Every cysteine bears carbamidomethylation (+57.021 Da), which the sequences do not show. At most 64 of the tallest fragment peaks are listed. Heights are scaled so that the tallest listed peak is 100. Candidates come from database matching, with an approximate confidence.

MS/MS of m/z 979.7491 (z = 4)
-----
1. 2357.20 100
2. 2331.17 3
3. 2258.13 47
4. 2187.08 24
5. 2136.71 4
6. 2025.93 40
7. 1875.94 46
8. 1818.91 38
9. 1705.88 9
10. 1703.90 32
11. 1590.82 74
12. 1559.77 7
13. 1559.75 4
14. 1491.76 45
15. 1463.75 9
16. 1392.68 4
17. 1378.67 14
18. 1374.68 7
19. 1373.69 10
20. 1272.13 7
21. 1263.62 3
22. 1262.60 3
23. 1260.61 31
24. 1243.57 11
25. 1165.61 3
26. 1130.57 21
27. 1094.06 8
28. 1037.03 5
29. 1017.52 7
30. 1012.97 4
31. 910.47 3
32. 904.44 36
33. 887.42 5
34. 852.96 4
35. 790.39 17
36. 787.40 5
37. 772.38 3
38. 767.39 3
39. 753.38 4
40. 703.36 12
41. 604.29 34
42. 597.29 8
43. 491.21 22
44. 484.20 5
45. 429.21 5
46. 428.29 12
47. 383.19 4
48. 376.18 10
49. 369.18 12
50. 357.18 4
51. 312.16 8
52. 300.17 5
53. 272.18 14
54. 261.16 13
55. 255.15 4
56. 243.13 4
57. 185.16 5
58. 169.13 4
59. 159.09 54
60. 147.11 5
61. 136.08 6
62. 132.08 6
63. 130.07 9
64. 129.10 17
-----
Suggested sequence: SLKVPQHQNCWIVLDGPVDAVWIENLNSVLDDNK [confident, 99%]
PTMs: only the fixed ones
Formula: C174H271N47O54S
Protein: Male fertility factor kl3 (kl-3, A8Y5B7)
Residues: 2296-2329
Taxon: Drosophila melanogaster
Precursor neutral mass: 3914.967 Da
Residues whose order the peaks leave open: S1-V4, P5-W11, D15-G16, P17-D19, E24-N25
Matched peaks: 129.10 [y1-H2O] | 147.11 [y1] | 159.09 [immonium W] | 243.13 [internal-IE] | 261.16 [y2] | 272.18 [internal-WI-CO] | 300.17 [internal-WI] | 312.16 [internal-PVD] | 357.18 [internal-IEN] | 369.18 [internal-DGPV] | 376.18 [y3] | 383.19 [internal-LDGP] | 428.29 [b4] | 429.21 [internal-WIE] | 491.21 [y4] | 604.29 [y5] | 703.36 [y6] | 753.38 [b20^3+] | 772.38 [y7-H2O] | 787.40 [b13-NH3^2+] | 790.39 [y7] | 887.42 [y8-NH3] | 904.44 [y8] | 1017.52 [y9] | 1094.06 [b19^2+] | 1243.57 [y11-NH3] | 1260.61 [y11] | 1263.62 [b22-NH3^2+] | 1272.13 [b22^2+] | 1373.69 [y12] | 1378.67 [b11] | 1463.75 [a12] | 1491.76 [b12] | 1559.77 [y13] | 1590.82 [b13] | 1703.90 [b14] | 1875.94 [b16] | 2187.08 [b19] | 2258.13 [b20] | 2357.20 [b21]

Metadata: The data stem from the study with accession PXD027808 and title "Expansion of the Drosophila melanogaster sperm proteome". The sample was sourced from Drosophila melanogaster. Conditions of this sample: strain: w1118; material: sperm from seminal vesicles; time: 7 days old; medium: cornmeal medium. Digestion enzyme: trypsin. Acquisition was done on Q Exactive.